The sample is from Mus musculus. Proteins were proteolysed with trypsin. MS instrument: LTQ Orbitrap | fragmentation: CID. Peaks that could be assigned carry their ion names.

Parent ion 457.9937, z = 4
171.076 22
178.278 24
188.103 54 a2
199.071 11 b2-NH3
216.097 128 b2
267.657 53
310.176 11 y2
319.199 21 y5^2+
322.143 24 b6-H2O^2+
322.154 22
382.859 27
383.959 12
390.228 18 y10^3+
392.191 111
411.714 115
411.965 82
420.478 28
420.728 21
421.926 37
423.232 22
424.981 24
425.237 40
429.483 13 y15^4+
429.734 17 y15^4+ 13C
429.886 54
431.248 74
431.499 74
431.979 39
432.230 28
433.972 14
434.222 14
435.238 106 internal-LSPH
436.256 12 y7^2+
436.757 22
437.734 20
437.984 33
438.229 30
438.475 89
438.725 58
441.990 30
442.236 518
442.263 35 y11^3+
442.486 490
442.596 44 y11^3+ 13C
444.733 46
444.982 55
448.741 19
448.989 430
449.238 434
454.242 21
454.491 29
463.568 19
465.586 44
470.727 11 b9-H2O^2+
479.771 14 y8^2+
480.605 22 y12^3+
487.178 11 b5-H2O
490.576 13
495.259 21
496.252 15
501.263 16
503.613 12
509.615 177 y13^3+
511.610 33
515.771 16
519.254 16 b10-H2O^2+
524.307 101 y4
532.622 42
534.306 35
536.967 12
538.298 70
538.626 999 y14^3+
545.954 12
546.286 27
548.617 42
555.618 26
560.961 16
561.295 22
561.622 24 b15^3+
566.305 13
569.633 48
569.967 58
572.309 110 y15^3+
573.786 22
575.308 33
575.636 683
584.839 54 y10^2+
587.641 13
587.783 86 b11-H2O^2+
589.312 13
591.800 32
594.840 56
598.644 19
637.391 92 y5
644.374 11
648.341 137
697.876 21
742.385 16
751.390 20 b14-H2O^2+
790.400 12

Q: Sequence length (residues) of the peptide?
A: Its length is 16 residues.

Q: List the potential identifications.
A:
  NTSSN(+0.98)RPLSPHLTIYK, good, 90%